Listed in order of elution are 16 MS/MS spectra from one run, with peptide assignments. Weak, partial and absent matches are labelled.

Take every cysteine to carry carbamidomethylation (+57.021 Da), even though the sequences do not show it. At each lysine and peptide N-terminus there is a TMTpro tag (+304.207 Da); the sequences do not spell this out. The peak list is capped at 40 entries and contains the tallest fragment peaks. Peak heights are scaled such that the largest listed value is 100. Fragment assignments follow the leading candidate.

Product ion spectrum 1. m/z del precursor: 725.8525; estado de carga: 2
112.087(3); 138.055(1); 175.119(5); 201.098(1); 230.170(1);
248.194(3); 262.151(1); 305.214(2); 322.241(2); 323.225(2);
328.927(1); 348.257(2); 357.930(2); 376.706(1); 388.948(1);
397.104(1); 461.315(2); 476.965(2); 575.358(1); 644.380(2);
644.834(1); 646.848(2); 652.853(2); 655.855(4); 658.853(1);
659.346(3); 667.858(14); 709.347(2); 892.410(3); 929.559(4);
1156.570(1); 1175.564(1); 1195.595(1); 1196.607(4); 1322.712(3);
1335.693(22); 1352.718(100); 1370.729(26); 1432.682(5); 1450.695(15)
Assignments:
y1 +R: 175.119
y2 +S: 262.151
y7: 709.347
b1 +R: 461.315
b2 +N: 575.358
y9-98: 892.410
b3-98: 644.380
prec: 1450.695
imm. R-17: 112.087
whole tag: 305.214
Assignment: RNS(+79.97)SSSVSSR
Confidence: 0.85
Not ruled out: -

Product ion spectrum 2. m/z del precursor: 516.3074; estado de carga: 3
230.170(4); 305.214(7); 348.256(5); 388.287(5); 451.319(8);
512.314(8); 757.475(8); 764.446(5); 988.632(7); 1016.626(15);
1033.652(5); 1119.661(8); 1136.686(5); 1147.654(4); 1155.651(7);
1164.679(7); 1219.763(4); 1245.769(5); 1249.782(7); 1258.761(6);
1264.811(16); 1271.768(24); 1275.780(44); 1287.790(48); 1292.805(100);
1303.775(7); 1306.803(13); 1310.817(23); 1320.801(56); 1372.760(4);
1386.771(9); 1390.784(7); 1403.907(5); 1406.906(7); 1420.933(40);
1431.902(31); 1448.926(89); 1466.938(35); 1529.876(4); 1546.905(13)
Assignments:
y1 +K: 451.319
y6-98: 988.632
b4-98: 757.475
prec: 1546.905
whole tag: 305.214
Assignment: RRAS(+79.97)QLK
Confidence: 0.90
Not ruled out: -

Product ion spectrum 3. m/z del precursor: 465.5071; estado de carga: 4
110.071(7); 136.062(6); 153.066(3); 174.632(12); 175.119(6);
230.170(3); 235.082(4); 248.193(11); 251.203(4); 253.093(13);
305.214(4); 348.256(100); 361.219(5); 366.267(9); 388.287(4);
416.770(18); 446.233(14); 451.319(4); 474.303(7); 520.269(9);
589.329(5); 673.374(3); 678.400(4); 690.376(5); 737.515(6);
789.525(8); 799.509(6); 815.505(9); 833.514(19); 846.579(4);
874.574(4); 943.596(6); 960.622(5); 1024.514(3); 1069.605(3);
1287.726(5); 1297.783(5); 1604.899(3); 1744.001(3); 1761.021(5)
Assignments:
y1 +R: 175.119
y3 +VS: 361.219
y4 +L: 474.303
y5 +D: 589.329
y6 +T: 690.376
b1 +K: 737.515
b2 +H: 874.574
y9-98: 1024.514
b3-98: 943.596
b6-98: 1287.726
a2: 846.579
imm. H: 110.071
whole tag: 305.214
Assignment: KHS(+79.97)QTDLVSR
Confidence: 0.98
Not ruled out: -

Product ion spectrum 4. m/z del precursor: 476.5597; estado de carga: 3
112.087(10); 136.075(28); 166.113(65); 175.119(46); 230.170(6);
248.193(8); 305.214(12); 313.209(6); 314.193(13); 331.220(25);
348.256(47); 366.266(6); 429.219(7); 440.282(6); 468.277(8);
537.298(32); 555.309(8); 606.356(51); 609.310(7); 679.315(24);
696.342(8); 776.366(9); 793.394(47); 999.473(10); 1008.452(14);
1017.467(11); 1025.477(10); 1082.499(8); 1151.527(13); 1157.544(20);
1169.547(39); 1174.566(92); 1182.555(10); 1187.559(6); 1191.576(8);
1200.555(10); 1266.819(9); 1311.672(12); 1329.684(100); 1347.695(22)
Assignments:
y1 +R: 175.119
y2 +R: 331.220
y2^2: 166.113
y4 +YD: 609.310
y5 +S: 696.342
y6 +P: 793.394
b1 +Y: 468.277
y2-18: 313.209
y2-17: 314.193
y3-17: 429.219
y5-17: 679.315
y6-17: 776.366
b2-98: 537.298
b6-98: 999.473
a1: 440.282
imm. R-17: 112.087
imm. Y: 136.075
whole tag: 305.214
Assignment: YS(+79.97)PSYDRR
Confidence: 0.99
Not ruled out: -

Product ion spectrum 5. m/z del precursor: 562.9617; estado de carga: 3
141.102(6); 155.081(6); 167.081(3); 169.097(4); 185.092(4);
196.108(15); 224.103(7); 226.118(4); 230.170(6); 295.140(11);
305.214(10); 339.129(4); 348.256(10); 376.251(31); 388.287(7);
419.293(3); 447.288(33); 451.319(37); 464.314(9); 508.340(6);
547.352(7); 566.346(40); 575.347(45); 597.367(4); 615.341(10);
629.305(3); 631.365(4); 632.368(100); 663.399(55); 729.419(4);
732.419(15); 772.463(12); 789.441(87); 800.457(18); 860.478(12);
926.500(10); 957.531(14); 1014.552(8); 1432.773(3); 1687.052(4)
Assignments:
y1 +K: 451.319
y2 +D: 566.346
y3 +P: 663.399
b1 +A: 376.251
b2 +A: 447.288
b3 +Q: 575.347
b4 +G: 632.368
b5 +P: 729.419
b6 +A: 800.457
y4-98: 732.419
y5-98: 789.441
y6-98: 860.478
y7-98: 957.531
y8-98: 1014.552
b4-17: 615.341
b8-98: 926.500
a1: 348.256
a2: 419.293
a3: 547.352
a6: 772.463
int(PA-28): 141.102
int(GP): 155.081
int(PA): 169.097
int(GPA): 226.118
whole tag: 305.214
Assignment: AAQGPAGS(+79.97)PDK
Confidence: 0.99
Not ruled out: -

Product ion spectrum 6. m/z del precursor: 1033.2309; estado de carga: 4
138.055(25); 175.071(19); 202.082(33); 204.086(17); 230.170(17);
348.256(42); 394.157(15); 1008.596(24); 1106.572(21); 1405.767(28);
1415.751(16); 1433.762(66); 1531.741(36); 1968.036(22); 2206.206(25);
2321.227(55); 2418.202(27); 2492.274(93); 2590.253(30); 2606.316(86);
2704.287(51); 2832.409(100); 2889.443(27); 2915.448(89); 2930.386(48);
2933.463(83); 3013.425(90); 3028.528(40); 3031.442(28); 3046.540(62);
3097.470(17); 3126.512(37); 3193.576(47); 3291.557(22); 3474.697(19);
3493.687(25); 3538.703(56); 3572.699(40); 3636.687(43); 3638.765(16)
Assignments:
y4: 394.157
b4: 1106.572
b8: 1531.741
y2-18: 175.071
b4-98: 1008.596
b8-98: 1433.762
b12-98: 2206.206
b13-98: 2321.227
b26-98: 3638.765
Assignment: S(+79.97)KSDNSSHPQKDDGDNPETIM(+15.99)SSGNVNSSS
Confidence: 0.25
Not ruled out: SKS(+79.97)DNSSHPQKDDGDNPETIM(+15.99)SSGNVNSSS (0.25)

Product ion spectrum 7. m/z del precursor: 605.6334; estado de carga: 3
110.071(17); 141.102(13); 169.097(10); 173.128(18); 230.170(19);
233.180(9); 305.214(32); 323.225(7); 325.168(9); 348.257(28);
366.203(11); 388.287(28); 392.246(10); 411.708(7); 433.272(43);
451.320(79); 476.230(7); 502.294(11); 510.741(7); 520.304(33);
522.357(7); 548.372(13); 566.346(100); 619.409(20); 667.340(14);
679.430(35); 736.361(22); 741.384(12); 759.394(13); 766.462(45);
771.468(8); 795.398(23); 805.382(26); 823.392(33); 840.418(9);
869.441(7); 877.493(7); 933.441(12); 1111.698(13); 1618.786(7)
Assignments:
y1 +K: 451.320
y2 +D: 566.346
y3 +L: 679.430
y4 +S: 766.462
b1 +Q: 433.272
b2 +S: 520.304
b3 +M(+15.99): 667.340
y5-17: 877.493
b2-18: 502.294
b4-98: 736.361
b5-98: 823.392
whole tag: 305.214
Assignment: QSM(+15.99)S(+79.97)SQSLDK
Confidence: 0.80
Not ruled out: QSM(+15.99)SS(+79.97)QSLDK (0.20)

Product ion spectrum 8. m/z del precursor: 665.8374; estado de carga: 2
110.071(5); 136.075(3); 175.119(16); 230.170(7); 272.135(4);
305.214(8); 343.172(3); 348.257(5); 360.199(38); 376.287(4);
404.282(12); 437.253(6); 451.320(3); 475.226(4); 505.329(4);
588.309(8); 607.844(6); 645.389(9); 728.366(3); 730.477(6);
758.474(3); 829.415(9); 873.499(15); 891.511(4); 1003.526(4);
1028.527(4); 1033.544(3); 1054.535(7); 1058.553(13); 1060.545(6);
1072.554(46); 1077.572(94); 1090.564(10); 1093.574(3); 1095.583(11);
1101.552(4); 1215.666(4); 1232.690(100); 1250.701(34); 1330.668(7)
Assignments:
y1 +R: 175.119
y3 +AN: 360.199
y4 +D: 475.226
y5 +L: 588.309
b1 +V: 404.282
b2 +T: 505.329
y2-17: 272.135
y3-17: 343.172
y7-98: 728.366
y8-98: 829.415
b4-98: 645.389
b5-98: 758.474
b6-98: 873.499
a1: 376.287
prec: 1330.668
whole tag: 305.214
Assignment: VTGT(+79.97)LDANR
Confidence: 0.98
Not ruled out: -

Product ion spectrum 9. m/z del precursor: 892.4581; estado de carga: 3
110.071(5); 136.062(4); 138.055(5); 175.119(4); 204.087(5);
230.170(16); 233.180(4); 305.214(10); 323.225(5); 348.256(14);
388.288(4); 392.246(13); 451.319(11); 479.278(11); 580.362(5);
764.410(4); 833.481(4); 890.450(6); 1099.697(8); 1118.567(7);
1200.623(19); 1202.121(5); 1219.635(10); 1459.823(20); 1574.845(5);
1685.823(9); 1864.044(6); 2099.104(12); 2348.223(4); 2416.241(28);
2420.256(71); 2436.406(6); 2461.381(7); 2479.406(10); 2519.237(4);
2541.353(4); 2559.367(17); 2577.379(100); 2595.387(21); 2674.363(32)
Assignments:
y1 +K: 451.319
y2 +E: 580.362
y4 +SK: 1099.697
y8: 1459.823
y9 +D: 1574.845
b1 +S: 392.246
b2 +S: 479.278
b5 +PST: 764.410
y15-98: 2099.104
b7-98: 890.450
b9-98: 1118.567
whole tag: 305.214
Assignment: SSPSTGS(+79.97)LDSGSESKEK
Confidence: 0.60
Not ruled out: SSPS(+79.97)TGSLDSGSESKEK (0.25); SSPST(+79.97)GSLDSGSESKEK (0.10)

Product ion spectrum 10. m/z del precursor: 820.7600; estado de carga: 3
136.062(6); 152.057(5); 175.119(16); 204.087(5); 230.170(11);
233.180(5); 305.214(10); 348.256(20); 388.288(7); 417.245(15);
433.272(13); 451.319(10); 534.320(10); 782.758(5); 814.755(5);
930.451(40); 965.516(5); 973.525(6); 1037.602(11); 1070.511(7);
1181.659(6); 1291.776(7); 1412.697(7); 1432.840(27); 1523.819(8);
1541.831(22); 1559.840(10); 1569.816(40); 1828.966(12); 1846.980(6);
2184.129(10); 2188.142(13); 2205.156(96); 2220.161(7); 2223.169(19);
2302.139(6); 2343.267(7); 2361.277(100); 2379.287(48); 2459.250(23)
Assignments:
y1 +R: 175.119
y3 +IE: 417.245
y8: 930.451
b1 +Q: 433.272
b2 +T: 534.320
y10-98: 1070.511
y15-98: 1828.966
y16-98^2: 965.516
b9-98: 1432.840
b14-98^2: 973.525
prec-18^3: 814.755
whole tag: 305.214
Assignment: QTPAASKAS(+79.97)PTAEDIER
Confidence: 0.85
Not ruled out: QTPAAS(+79.97)KASPTAEDIER (0.05)

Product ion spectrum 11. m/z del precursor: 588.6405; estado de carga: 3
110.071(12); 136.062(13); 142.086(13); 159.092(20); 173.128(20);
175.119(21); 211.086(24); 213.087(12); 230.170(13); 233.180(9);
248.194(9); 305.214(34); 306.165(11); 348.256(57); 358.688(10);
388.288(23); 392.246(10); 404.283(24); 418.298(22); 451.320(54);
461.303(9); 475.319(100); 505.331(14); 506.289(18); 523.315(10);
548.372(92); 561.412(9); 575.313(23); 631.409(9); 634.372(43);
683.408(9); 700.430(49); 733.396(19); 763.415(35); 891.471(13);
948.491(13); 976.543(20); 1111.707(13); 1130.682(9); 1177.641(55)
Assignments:
y1 +K: 451.320
y2 +P: 548.372
b1 +L: 418.298
b2 +S: 505.331
b3 +E: 634.372
b4 +E: 763.415
b5 +Q: 891.471
b6 +G: 948.491
y3-98: 631.409
whole tag: 305.214
Assignment: LSEEQGST(+79.97)PK
Confidence: 0.90
Not ruled out: LSEEQGS(+79.97)TPK (0.10)

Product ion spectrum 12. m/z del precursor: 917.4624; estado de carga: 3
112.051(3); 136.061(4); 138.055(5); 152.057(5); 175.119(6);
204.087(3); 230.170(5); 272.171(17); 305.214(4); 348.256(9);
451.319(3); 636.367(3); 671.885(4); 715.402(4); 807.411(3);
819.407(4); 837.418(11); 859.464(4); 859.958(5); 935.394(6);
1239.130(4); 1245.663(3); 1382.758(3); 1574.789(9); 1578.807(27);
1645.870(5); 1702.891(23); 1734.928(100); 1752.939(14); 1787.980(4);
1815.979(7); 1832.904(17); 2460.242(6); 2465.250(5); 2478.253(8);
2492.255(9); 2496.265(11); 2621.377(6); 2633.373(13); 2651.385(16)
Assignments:
y1 +R: 175.119
y2 +P: 272.171
y8: 935.394
b6^2: 636.367
b7^2 +A: 671.885
b8^2 +S: 715.402
b10 +SE: 1645.870
b11 +G: 1702.891
b12 +L: 1815.979
y8-98: 837.418
a12: 1787.980
whole tag: 305.214
Assignment: KLSSSCASSEGLPSQPSS(+79.97)PR
Confidence: 0.70
Not ruled out: KLSSSCASSEGLPSQPS(+79.97)SPR (0.10); KLSSSCASSEGLPS(+79.97)QPSSPR (0.05)

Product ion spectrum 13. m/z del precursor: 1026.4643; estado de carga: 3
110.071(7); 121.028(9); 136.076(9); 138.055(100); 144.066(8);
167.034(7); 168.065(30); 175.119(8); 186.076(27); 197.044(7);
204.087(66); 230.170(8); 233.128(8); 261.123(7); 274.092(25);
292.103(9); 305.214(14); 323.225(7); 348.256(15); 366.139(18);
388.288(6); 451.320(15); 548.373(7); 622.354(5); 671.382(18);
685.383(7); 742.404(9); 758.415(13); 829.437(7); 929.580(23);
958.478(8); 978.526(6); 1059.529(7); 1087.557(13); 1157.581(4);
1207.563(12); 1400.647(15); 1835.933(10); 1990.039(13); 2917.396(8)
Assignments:
y1 +R: 175.119
y6: 671.382
y7 +S: 758.415
y10 +PTM: 1087.557
b4: 685.383
b5 +G: 742.404
b6 +S: 829.437
b7 +E: 958.478
b8 +T: 1059.529
y13-98: 1400.647
imm. Y: 136.076
whole tag: 305.214
Assignment: GPPEGSETM(+15.99)PYIDES(+79.97)PTMSPQLSAR
Confidence: 0.90
Not ruled out: -

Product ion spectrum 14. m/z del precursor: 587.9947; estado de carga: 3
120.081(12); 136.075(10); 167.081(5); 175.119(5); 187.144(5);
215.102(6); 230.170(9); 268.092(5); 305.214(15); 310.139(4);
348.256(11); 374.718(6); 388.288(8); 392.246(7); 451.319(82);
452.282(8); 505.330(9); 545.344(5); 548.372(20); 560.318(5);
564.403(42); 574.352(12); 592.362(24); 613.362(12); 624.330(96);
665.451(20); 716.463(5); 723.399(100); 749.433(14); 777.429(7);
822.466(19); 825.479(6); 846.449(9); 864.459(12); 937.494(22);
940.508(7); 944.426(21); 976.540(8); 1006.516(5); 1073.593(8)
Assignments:
y1 +K: 451.319
y2 +L: 564.403
y3 +T: 665.451
y4 +C: 825.479
y5 +D: 940.508
b1 +F: 452.282
b3 +GD: 624.330
b4 +V: 723.399
b5 +V: 822.466
b6 +D: 937.494
int(DV): 215.102
imm. F: 120.081
whole tag: 305.214
Assignment: FGDVVDCTLK
Confidence: 0.99
Not ruled out: -

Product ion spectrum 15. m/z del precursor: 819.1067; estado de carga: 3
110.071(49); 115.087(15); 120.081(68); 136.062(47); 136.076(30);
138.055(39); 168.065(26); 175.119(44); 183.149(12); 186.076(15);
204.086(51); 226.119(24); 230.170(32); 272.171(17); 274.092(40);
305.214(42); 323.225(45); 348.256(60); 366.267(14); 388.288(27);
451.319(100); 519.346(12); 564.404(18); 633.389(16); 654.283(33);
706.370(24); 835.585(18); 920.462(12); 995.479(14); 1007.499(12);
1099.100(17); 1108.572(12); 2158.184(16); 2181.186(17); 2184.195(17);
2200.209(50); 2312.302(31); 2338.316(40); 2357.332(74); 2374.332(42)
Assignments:
y1 +R: 175.119
y5: 654.283
y8 +LLD: 995.479
y9 +L: 1108.572
imm. Y: 136.076
whole tag: 305.214
Assignment: KVTSS(+79.97)GVLLLDNYSDR
Confidence: 0.35
Not ruled out: KVTS(+79.97)SGVLLLDNYSDR (0.35); KVT(+79.97)SSGVLLLDNYSDR (0.20)

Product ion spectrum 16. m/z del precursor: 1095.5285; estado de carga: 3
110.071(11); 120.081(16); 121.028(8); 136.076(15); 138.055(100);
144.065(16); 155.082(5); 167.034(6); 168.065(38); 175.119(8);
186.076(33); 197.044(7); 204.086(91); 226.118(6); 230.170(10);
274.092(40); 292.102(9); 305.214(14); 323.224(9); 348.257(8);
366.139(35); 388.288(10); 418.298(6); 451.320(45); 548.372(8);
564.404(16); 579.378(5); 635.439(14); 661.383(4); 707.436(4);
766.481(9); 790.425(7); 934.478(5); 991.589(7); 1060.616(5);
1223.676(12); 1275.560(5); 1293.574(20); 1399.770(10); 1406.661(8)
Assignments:
y1 +K: 451.320
y2 +L: 564.404
y3 +A: 635.439
y4 +M: 766.481
y6 +PQ: 991.589
b1 +L: 418.298
b3 +EN: 661.383
b4 +E: 790.425
b6 +GS: 934.478
b9 +DED: 1293.574
b10 +I: 1406.661
y7-98: 1060.616
y8-98: 1223.676
b9-18: 1275.560
imm. Y: 136.076
whole tag: 305.214
Assignment: LENEGSDEDIETDVLYS(+79.97)PQMALK
Confidence: 0.99
Not ruled out: -

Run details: The sample analysed here came from Rattus norvegicus. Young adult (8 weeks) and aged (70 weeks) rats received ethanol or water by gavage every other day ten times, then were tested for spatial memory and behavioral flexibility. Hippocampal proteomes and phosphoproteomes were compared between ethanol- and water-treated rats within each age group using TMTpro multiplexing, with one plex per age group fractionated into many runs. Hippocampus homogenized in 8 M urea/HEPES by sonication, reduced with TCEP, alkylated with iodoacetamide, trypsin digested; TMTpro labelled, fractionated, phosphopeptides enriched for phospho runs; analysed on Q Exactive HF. The proteins were cleaved with trypsin. These spectra were measured on Q Exactive HF.